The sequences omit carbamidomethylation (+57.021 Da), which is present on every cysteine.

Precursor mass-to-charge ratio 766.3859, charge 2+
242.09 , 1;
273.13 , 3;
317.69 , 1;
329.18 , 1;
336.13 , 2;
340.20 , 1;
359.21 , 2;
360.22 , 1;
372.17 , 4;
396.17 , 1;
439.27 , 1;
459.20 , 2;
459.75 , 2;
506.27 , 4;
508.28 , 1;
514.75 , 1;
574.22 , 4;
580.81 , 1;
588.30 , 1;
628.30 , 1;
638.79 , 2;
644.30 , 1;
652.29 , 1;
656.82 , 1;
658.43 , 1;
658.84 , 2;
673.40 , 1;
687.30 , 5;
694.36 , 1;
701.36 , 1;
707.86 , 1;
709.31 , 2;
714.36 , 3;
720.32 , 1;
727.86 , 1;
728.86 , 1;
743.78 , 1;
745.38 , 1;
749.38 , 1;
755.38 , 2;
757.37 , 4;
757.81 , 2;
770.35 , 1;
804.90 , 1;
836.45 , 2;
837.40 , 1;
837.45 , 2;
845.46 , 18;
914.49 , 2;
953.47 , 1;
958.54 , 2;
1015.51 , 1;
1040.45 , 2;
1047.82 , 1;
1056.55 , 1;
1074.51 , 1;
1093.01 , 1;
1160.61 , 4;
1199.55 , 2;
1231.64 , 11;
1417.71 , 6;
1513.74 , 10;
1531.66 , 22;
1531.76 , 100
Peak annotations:
mz,ion
273.13,a2
340.20,internal PNK
359.21,y3
372.17,b3
459.20,b4
506.27,y4
574.22,b5
580.81,y10++
687.30,b6
757.37,prec-H2O++
845.46,y7
958.54,y8
1056.55,y9-NH3
1160.61,y10
1231.64,y11
1417.71,y12
1531.76,prec
Suggested sequence: NWASDIPNKFPSR
Confidence: firm, 99%
PTMs: none
Error: -0.4 ppm
Matched intensity: 64%
Backbone bonds with an ion: 8 of 12
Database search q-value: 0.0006
Source protein: Metallophosphoesterase (Fjoh_4929, A5FA43)
Position in protein: 393-405
Protein's organism: Flavobacterium johnsoniae
Precursor neutral mass: 1530.757 Da
Cleavage: one end was not made by the enzyme
Order taken from the database: P7-K9, P11-R13

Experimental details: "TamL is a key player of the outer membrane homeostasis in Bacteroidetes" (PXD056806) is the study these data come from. In terms of species, the sample is from Flavobacterium johnsoniae. The sample: medium: CYE medium. The digestion used trypsin. Mass spectrometer: timsTOF Pro.